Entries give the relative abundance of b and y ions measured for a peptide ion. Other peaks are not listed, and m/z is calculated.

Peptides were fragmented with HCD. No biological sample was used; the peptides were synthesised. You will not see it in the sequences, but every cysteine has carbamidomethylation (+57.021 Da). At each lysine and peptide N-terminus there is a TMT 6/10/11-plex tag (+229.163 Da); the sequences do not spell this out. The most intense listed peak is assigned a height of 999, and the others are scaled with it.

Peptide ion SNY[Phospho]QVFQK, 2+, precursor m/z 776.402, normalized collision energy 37
317.202 440 b1
376.276 999 y1
431.245 330 b2
504.334 559 y2
651.403 729 y3
674.275 170 b3
750.471 300 y4
802.333 430 b4
878.530 120 y5
901.402 320 b5
1048.470 170 b6
1121.559 50 y6
1176.529 150 b7
1235.602 70 y7

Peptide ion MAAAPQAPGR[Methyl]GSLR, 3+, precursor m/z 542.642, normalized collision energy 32
175.119 470 y1
288.203 20 y2
361.211 190 b1
378.727 140 y7²⁺
414.246 50 y8²⁺
432.248 90 b2
432.257 80 y4
503.285 230 b3
526.802 180 y10²⁺
562.320 100 y11²⁺
574.322 999 b4
597.834 60 b10²⁺
597.839 190 y12²⁺
633.357 390 y13²⁺
669.861 80 b12²⁺
726.403 280 b13²⁺
756.448 30 y7
799.433 80 b6
870.471 80 b7

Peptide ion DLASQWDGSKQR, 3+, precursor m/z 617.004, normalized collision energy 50
175.119 360 y1
303.178 60 y2
345.197 999 b1
402.748 110 y5²⁺
458.281 519 b2
529.318 410 b3
616.350 170 b4
744.409 80 b5
804.489 100 y5
919.516 30 y6
930.488 10 b6
1045.515 20 b7
1105.595 20 y7

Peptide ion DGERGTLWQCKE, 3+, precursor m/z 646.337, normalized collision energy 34
148.060 51 y1
333.178 34 y3²⁺
344.185 271 b4²⁺
345.197 593 b1
372.696 85 b5²⁺
397.207 51 y4²⁺
402.219 68 b2
423.219 152 b6²⁺
479.761 186 b7²⁺
490.247 85 y5²⁺
505.318 423 y2
531.261 271 b3
572.801 186 b8²⁺
597.313 220 y7²⁺
636.830 372 b9²⁺
665.349 999 y3
687.362 51 b4
703.874 186 y9²⁺
716.846 102 b10²⁺
793.408 593 y4
796.906 694 y11²⁺
845.431 102 b6
958.516 102 b7
979.487 288 y5
1092.571 85 y6
1144.595 68 b8
1250.640 102 y8
1272.653 51 b9

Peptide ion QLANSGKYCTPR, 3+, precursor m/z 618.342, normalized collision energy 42
175.119 559 y1
272.172 390 y2
358.229 999 b1
373.219 80 y3
471.313 529 b2
533.250 70 y4
542.350 390 b3
555.800 70 y7²⁺
579.356 380 b7²⁺
599.316 140 y8²⁺
656.393 180 b4
660.887 160 b8²⁺
691.856 210 y10²⁺
696.313 140 y5
740.903 120 b9²⁺
748.398 300 y11²⁺
839.953 90 b11²⁺
1311.668 70 y9